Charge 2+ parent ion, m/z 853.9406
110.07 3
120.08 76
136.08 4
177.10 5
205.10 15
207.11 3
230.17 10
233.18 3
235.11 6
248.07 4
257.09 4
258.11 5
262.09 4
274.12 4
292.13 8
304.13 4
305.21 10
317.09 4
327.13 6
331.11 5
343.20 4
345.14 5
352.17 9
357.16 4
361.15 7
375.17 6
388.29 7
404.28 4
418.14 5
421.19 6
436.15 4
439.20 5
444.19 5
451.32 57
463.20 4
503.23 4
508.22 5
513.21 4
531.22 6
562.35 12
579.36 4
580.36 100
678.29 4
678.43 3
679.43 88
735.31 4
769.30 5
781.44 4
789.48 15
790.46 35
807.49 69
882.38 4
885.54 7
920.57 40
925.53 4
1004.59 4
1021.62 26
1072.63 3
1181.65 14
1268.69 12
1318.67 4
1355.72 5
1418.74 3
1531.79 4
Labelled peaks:
- imm(F), 120.08
- a2, 177.10
- b2, 205.10
- FS-CO internal, 207.11
- FS internal, 235.11
- SC(+57.02) internal, 248.07
- C(+57.02)T internal, 262.09
- GFS-H2O internal, 274.12
- GFS internal, 292.13
- cleaved tag, 305.21
- TLQ internal, 343.20
- b3, 352.17
- b4-H2O, 421.19
- SSC(+57.02)T internal, 436.15
- b4, 439.20
- y1, 451.32
- C(+57.02)TLQ internal, 503.23
- b5-H2O, 508.22
- y2-H2O, 562.35
- y2, 580.36
- y3, 679.43
- b7-H2O, 769.30
- y4-H2O, 789.48
- y4-NH3, 790.46
- y4, 807.49
- b8-H2O, 882.38
- y5, 920.57
- y6-NH3, 1004.59
- y6, 1021.62
- y7, 1181.65
- y8, 1268.69
- y9, 1355.72
Peptide call: FGFSSC(+57.02)TLQVEK(+304.21) 99%
Chemical formula: C70[13C]7H120N16[15N]2O23S; Matched intensity: 82%; Backbone bonds with an ion: 10 of 11; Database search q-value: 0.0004; Measured neutral mass: 1705.867 Da

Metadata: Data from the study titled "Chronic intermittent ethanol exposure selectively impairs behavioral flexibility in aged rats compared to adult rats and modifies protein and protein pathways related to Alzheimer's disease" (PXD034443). The specimen is from Rattus norvegicus. Conditions of this sample: material: hippocampus; time: young adult (8 weeks old at start); tmt mix: ethanol gavage and water gavage rats; fraction: 3. Protein digestion was performed with trypsin. Analysis was carried out on Q Exactive HF.